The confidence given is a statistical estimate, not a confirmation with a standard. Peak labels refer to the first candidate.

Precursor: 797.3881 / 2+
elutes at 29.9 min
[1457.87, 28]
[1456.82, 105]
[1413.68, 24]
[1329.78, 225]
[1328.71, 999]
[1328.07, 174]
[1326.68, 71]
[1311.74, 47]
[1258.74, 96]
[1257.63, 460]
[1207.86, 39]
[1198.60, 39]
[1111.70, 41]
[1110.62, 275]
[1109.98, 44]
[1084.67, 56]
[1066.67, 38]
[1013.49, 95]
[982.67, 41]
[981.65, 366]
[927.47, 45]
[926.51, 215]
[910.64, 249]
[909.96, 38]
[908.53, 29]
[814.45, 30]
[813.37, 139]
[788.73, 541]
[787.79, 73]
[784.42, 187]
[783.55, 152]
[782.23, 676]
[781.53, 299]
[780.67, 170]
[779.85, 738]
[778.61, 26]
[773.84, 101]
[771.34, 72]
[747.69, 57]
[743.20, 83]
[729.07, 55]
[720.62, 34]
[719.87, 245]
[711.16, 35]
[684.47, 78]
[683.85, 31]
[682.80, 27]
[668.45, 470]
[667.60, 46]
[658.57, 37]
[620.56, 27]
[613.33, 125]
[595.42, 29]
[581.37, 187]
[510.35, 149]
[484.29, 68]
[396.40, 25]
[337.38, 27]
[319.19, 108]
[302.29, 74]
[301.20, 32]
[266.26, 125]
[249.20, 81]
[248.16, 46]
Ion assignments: 248.16 is b2-H2O; 249.20 is b2-NH3; 266.26 is b2; 319.19 is b3-H2O; 337.38 is b3; 396.40 is y3; 484.29 is b4; 510.35 is y4; 581.37 is y5; 595.42 is b5-H2O; 613.33 is b5; 668.45 is y6; 684.47 is b6; 729.07 is y13++; 781.53 is y7; 788.73 is p-H2O++; 813.37 is b7; 814.45 is b7 isotope; 908.53 is b8-H2O; 910.64 is y8; 926.51 is b8; 927.47 is b8 isotope; 981.65 is y9; 982.67 is y9 isotope; 1013.49 is b9; 1066.67 is b10-H2O; 1084.67 is b10; 1110.62 is y10; 1111.70 is y10 isotope; 1198.60 is b11; 1257.63 is y11; 1258.74 is y11 isotope; 1311.74 is y12-NH3; 1326.68 is b12; 1328.71 is y12; 1329.78 is y12 isotope; 1413.68 is b13; 1456.82 is y13; 1457.87 is y13 isotope
Assignment: HQAFEAELSANQSR[+6.0201]
Certainty: 99%
Other contenders: -
Mods: a heavy SILAC label on R14; Calculated monoisotopic mass: 1592.7639 Da; Share of listed intensity explained: 66%; Source protein: Spectrin alpha chain, non-erythrocytic 1 (Sptan1, P16546); Protein positions: 614-627; Protein's organism: Mus musculus

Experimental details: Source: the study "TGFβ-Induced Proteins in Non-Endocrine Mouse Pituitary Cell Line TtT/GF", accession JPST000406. Species: Mus musculus. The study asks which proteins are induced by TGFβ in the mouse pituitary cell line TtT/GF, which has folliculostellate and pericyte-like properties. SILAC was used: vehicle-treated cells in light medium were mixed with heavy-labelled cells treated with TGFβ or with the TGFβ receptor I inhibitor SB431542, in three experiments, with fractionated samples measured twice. Conditions of this sample: strain: TtT/GF; material: cultured cells; silac mix: vehicle (light) and SB431542 TGFβ receptor I inhibitor (heavy); fraction: fraction 7. Proteins were digested with trypsin. Measurements were performed with LTQ Orbitrap as the instrument. Fragment masses are of low resolution, good to about 0.5 m/z.